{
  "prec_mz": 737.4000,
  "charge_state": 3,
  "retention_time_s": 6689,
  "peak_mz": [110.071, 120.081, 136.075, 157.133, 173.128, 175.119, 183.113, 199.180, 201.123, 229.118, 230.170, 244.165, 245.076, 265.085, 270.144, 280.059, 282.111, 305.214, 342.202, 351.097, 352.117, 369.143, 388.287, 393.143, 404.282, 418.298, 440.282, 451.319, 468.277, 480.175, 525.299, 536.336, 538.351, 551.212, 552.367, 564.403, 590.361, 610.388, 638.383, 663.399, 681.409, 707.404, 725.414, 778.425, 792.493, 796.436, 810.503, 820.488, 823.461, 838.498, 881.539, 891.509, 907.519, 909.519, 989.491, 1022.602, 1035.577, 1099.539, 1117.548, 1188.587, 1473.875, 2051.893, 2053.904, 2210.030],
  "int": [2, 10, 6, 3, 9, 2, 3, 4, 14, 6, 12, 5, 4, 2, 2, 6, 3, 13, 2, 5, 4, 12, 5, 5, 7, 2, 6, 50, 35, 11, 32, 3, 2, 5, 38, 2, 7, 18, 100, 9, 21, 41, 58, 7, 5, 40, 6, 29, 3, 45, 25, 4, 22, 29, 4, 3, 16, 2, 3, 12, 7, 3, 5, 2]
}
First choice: [+304.2071]-YGISLC[+47.9847]QAILDETK[+304.2071], probable
Mods: a TMTpro tag on the N-terminus, trioxidation on C6 and a TMTpro tag on K14
Monoisotopic mass: 2209.1797 Da
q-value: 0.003
Protein match: Annexin A1 (Anxa1, P10107)
Position in protein: 319-332
Neutral mass: 2209.178 Da
Interpreted peaks: 638.38: b_3, 725.41: b_4, 451.32: y_1, 838.50: b_5, 707.40: b_4-18, 796.44: y_4, 552.37: y_2, 468.28: b_1, 525.30: b_2, 909.52: y_5, 820.49: b_5-18, 681.41: y_3, 610.39: a_3, 201.12: internal IS, 305.21: tag ion, 1188.59: b_8, 480.18: internal SLC[+47.9847]Q, 663.40: y_3-18, 173.13: internal IS-28, 778.43: y_4-18, 440.28: a_1, 229.12: internal LD, 280.06: internal C[+47.9847]Q, 810.50: a_5, 136.08: Y immonium, 393.14: internal LC[+47.9847]Q, 351.10: internal C[+47.9847]QA, 891.51: y_5-18, 245.08: internal DE, 989.49: b_6, 352.12: internal SLC[+47.9847], 1117.55: b_7, 1022.60: y_6, 183.11: internal IS-18, 1099.54: b_7-18, 342.20: internal ILD, 265.09: internal LC[+47.9847]

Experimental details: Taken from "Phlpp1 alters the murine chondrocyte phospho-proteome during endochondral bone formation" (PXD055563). The sample comes from Mus musculus. Enzymatic digestion was performed using trypsin. These spectra were measured on Orbitrap Fusion Lumos.